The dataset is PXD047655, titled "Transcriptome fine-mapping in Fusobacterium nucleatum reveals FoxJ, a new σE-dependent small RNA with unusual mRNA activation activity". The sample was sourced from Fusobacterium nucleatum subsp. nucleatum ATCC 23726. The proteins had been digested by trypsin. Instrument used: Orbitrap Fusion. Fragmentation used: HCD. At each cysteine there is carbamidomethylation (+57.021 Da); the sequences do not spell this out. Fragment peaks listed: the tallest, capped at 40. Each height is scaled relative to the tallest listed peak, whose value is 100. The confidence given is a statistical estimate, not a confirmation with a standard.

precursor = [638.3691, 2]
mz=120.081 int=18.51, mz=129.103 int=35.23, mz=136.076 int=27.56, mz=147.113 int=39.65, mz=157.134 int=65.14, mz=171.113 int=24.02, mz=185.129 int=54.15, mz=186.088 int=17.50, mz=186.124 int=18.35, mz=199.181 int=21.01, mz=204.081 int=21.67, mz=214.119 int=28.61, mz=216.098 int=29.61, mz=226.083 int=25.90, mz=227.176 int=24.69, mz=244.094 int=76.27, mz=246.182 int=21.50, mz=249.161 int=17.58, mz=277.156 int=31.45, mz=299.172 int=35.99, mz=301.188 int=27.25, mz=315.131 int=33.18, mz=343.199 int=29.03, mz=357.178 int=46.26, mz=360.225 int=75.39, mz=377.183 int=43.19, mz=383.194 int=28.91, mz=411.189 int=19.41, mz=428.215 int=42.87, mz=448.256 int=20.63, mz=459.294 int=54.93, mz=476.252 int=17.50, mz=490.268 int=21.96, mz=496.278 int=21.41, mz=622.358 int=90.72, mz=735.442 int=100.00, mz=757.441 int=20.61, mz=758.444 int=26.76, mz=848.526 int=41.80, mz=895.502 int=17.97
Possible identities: {"LANEIIYVNVK": "confident, 99%"}
Mods: none
Formula: C59H98N14O17
Backbone bonds with an ion: 9 of 10
Protein: Uncharacterized protein (HMPREF0397_0939, D5RCK4)
Species: Fusobacterium nucleatum
Residues the ladder does not order: L1-A2
Ions assigned:
129.10 y(1)-H2O
136.08 imm Y
147.11 y(1)
157.13 a(2)
185.13 b(2)
186.09 int. AN
186.12 int. VN-CO
199.18 int. II-CO
214.12 int. VN
216.10 int. NE-CO
226.08 int. NE-H2O
227.18 int. II
244.09 int. NE
246.18 y(2)
249.16 int. IY-CO
277.16 int. IY
299.17 b(3)
315.13 int. ANE
343.20 y(3)-NH3
357.18 int. NEI
360.23 y(3)
377.18 int. YVN
411.19 b(4)-NH3
428.22 b(4)
459.29 y(4)
476.25 int. YVNV
490.27 int. IYVN
622.36 y(5)
735.44 y(6)
848.53 y(7)